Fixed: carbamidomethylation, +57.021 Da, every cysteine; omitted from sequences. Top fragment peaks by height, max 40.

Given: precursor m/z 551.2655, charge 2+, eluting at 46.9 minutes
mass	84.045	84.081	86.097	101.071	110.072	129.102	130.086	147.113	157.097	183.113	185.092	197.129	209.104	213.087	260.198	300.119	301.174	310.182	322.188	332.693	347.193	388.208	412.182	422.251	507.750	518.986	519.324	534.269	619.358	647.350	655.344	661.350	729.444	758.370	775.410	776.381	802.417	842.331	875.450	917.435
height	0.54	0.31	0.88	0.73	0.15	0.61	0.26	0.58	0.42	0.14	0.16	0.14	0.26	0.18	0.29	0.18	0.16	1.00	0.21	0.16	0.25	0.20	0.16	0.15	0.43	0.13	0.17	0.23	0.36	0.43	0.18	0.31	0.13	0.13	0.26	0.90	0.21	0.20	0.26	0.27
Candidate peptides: {"SPDFHEEIK": "99%"}
PTMs: none; Molecular formula: C49H72N12O17; Calculated monoisotopic mass: 1100.5138 Da; Share of listed intensity explained: 45%; Backbone bonds with an ion: 6 of 8; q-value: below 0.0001; From protein: Dedicator of cytokinesis protein 7 (DOCK7, Q96N67)
Peaks accounted for: 84.045 immonium E-H2O, 84.081 immonium K-NH3, 86.097 immonium L/I, 110.072 immonium H, 129.102 y1-H2O, 130.086 y1-NH3, 147.113 y1, 157.097 a2, 185.092 b2, 260.198 y2, 300.119 b3, 507.750 y8^2, 655.344 y5, 802.417 y6, 842.331 b7, 917.435 y7

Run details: The biological material was derived from Homo sapiens. Conditions of this sample: material: anti-Flag immunoprecipitate from whole-cell lysate; extract: Flag affinity pull-down, SDS-PAGE gel bands. Proteins were cut into peptides with trypsin. The fragmentation method was HCD, and the measurements were made on Q Exactive HF.